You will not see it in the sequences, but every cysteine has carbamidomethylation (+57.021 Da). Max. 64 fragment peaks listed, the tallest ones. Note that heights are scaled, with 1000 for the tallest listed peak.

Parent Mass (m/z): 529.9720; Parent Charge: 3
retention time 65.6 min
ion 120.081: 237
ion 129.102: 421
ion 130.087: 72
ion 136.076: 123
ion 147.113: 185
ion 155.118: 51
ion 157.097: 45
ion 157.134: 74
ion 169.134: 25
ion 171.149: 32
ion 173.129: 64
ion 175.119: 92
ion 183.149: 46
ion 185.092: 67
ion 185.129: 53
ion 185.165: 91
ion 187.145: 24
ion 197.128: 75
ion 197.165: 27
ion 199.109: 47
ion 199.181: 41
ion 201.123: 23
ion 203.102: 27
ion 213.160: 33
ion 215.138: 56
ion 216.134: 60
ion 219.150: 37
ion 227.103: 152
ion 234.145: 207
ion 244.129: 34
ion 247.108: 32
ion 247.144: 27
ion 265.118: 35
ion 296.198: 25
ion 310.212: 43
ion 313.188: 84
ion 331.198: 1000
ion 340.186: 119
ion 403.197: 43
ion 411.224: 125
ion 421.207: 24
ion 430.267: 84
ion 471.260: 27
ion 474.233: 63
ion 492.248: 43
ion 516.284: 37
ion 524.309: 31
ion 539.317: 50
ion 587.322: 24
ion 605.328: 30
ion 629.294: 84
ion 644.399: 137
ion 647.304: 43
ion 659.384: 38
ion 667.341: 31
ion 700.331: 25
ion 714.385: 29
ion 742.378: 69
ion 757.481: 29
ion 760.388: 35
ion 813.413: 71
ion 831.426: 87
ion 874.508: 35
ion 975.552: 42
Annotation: y1 +K (147.113), y2 +S (234.145), y3 +P (331.198), y4 +V (430.267), y6 +LT (644.399), y7 +I (757.481), b3 +EYK (421.207), b5 +PE (647.304), b6 +I (760.388), b7 +A (831.426), y1-H2O (129.102), y1-NH3 (130.087), y2-H2O (216.134), y3-H2O (313.188), y3-H2O^2 (157.097), b3-H2O (403.197), b5-H2O (629.294), b6-H2O (742.378), b7-H2O (813.413), a2 (265.118), IA-CO internal (157.134), VP-CO internal (169.134), TV-CO internal (173.129), PS internal (185.092), IA internal (185.129), LT-CO internal (187.145), VP internal (197.128), PE-CO internal (199.109), TV internal (201.123), LT internal (215.138), PE internal (227.103), PEI internal (340.186), PEIA internal (411.224), PEIAI internal (524.309), immonium Y (136.076)
Putative IDs: {"EYKPEIAILTVPSK": "99%"}
Modified residues: none
Precursor mass error: +1.4 ppm
Explained intensity: 74%
Protein: Redox-sensing transcriptional repressor Rex (rex, Q73LF2)
Position in protein: 144-157
Precursor neutral mass: 1586.894 Da
Stretches of unproven order: E1-K3, P4-E5, L9-T10

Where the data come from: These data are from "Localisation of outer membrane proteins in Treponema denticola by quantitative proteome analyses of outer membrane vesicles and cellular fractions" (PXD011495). The origin of the sample is Treponema denticola ATCC 35405. Sample conditions: strain: ATCC 35405. The proteins had been digested by trypsin. Acquisition instrument: Q Exactive.